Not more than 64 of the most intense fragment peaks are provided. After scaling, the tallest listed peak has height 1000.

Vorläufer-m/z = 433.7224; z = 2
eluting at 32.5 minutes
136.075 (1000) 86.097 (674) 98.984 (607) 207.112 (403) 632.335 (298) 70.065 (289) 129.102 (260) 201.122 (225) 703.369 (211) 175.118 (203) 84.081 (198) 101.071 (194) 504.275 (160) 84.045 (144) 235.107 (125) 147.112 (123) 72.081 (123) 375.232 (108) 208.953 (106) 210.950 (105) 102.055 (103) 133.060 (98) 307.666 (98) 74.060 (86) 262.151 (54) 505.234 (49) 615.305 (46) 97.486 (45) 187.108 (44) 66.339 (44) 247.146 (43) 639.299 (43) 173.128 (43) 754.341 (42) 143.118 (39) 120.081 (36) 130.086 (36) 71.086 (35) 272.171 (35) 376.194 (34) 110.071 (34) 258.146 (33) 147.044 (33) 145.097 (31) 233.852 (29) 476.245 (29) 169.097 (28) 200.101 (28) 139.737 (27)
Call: YAQEISR
Probability: 99%
Mods: none
Precursor mass error: +1.0 ppm
Cleavages seen: 6 of 6
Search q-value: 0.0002
Neutral mass: 865.430 Da
Annotation:
136.075 (1000)[Imm-Y] 86.097 (674)[Imm-L/I] 98.984 (607)[?] 207.112 (403)[a2] 632.335 (298)[y5] 70.065 (289)[?] 129.102 (260)[?] 201.122 (225)[internal IS] 703.369 (211)[y6] 175.118 (203)[y1] 84.081 (198)[?] 101.071 (194)[Imm-Q] 504.275 (160)[y4] 84.045 (144)[Imm-E-H2O] 235.107 (125)[b2] 147.112 (123)[?] 72.081 (123)[?] 375.232 (108)[y3] 208.953 (106)[?] 210.950 (105)[?] 102.055 (103)[Imm-E] 133.060 (98)[?] 307.666 (98)[y5-H2O++] 74.060 (86)[?] 262.151 (54)[y2] 505.234 (49)[?] 615.305 (46)[y5-NH3] 97.486 (45)[?] 187.108 (44)[?] 66.339 (44)[?] 247.146 (43)[?] 639.299 (43)[?] 173.128 (43)[internal IS-CO] 754.341 (42)[?] 143.118 (39)[?] 120.081 (36)[?] 130.086 (36)[?] 71.086 (35)[?] 272.171 (35)[?] 376.194 (34)[?] 110.071 (34)[?] 258.146 (33)[?] 147.044 (33)[?] 145.097 (31)[?] 233.852 (29)[?] 476.245 (29)[?] 169.097 (28)[?] 200.101 (28)[internal AQ] 139.737 (27)[?]

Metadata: Sample: Saccharomyces cerevisiae. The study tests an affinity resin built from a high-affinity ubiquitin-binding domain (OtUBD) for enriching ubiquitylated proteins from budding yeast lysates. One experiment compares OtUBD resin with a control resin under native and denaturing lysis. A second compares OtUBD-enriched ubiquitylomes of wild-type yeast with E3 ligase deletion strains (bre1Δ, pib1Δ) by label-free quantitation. Protein cleavage by trypsin. Spectrometer: Q Exactive.